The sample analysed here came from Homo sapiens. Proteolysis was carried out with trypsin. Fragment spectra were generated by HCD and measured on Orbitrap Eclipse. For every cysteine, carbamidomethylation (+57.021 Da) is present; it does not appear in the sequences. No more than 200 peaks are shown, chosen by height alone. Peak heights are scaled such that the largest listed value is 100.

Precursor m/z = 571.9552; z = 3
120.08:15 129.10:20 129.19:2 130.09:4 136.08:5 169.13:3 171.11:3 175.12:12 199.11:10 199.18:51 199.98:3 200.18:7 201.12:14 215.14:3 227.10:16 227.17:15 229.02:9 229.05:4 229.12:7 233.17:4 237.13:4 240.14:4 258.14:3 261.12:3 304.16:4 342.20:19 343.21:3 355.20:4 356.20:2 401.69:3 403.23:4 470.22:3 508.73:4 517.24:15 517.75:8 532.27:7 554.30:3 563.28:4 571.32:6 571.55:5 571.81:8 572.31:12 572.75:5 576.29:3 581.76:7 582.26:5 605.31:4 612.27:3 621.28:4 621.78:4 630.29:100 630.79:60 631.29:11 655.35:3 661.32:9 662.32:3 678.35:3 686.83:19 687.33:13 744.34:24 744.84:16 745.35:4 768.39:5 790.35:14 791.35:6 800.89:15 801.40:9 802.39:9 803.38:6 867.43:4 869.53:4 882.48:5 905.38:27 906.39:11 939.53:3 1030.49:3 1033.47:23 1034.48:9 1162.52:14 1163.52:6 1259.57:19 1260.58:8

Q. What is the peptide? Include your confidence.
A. LLDLPEKDEEEVER (secure)

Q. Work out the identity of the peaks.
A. y1 (175.12) | int PE-28 (199.11) | a2 (199.18) | a2 M+1 (200.18) | int LD-28 (201.12) | int PE (227.10) | b2 (227.17) | int LD (229.12) | int EK-18 (240.14) | int EK (258.14) | y2 (304.16) | b3 (342.20) | b3 M+1 (343.21) | y3 (403.23) | int PEKD (470.22) | y8-17^2 (508.73) | y8^2 (517.24) | y8^2 M+1 (517.75) | y4 (532.27) | y9^2 (581.76) | y9^2 M+1 (582.26) | y10-18^2 (621.28) | y10-17^2 (621.78) | y10^2 (630.29) | y10^2 M+1 (630.79) | y10^2 M+2 (631.29) | y5 (661.32) | y5 M+1 (662.32) | y11^2 (686.83) | y11^2 M+1 (687.33) | y12^2 (744.34) | y12^2 M+1 (744.84) | y12^2 M+2 (745.35) | y6 (790.35) | y6 M+1 (791.35) | y13^2 (800.89) | y13^2 M+1 (801.40) | y7 (905.38) | y7 M+1 (906.39) | y8 (1033.47) | y8 M+1 (1034.48) | y9 (1162.52) | y9 M+1 (1163.52) | y10 (1259.57) | y10 M+1 (1260.58)